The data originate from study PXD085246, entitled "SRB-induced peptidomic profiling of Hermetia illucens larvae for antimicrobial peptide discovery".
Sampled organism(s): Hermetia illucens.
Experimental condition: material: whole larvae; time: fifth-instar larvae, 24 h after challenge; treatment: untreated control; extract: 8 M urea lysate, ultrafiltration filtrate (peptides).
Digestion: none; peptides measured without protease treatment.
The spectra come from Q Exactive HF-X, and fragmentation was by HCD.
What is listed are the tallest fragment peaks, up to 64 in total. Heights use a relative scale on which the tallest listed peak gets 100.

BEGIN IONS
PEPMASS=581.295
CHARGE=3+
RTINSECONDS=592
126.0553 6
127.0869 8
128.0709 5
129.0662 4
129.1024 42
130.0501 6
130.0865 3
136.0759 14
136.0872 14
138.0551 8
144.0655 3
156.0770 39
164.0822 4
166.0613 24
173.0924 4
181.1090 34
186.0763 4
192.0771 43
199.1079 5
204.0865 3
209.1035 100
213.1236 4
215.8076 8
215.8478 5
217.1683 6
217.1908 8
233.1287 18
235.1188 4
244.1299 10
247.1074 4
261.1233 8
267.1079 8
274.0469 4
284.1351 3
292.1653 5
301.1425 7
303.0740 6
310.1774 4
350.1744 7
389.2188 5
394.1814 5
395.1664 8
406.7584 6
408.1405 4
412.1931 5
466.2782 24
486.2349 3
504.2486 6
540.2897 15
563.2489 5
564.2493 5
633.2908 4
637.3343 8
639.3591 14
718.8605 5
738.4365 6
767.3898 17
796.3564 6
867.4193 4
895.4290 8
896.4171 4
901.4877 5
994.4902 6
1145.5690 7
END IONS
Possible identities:
1) AHPYKDEYVVKQQH (99%)
Explained intensity: 54%
Protein's organism: Hermetia illucens
Residues the ladder does not order: A1-H2, D6-E7
Marked peaks:
156.0770,y1
284.1351,y2
412.1931,y3
540.2897,y4
639.3591,y5
738.4365,y6
901.4877,y7
1145.5690,y9
637.3343,y10++
718.8605,y11++
767.3898,y12++
209.1035,b2
267.1079,y2-NH3
394.1814,y3-H2O
395.1664,y3-NH3
181.1090,a2
233.1287,int(PY-CO)
235.1188,int(HP)
244.1299,int(KD)
261.1233,int(PY)
292.1653,int(YK)
389.2188,int(PYK)
408.1405,int(DEY)
504.2486,int(PYKD)
633.2908,int(PYKDE)
796.3564,int(PYKDEY)
136.0759,imm. Y